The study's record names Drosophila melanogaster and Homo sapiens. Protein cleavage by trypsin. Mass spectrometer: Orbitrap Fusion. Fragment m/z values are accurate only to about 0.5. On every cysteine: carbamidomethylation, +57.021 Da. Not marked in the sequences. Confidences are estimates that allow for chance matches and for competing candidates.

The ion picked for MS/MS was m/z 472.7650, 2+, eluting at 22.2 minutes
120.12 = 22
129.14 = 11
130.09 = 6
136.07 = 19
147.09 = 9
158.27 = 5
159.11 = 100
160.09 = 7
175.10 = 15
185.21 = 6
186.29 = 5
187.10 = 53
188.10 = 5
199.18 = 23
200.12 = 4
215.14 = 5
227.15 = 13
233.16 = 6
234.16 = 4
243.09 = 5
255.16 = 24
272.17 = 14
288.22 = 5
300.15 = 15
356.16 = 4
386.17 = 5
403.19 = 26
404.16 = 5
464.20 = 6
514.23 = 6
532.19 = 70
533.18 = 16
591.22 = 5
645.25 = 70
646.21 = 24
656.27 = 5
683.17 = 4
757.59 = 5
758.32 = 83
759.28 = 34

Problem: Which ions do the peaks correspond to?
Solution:
175.10	y1
403.19	y3
532.19	y4
645.25	y5
758.32	y6
187.10	b2
300.15	b3
255.16	y2-NH3
386.17	y3-NH3
514.23	y4-H2O
656.27	b6-NH3
159.11	a2
272.17	y2 or a3
404.16	y3 iso1
533.18	y4 iso1
646.21	y5 iso1
759.28	y6 iso1

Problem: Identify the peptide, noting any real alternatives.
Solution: SVLLEMPR
Confidence: almost certain

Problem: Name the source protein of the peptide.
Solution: Protein asunder (Asun, Q9VEX5, Drosophila melanogaster), residues 370 to 377.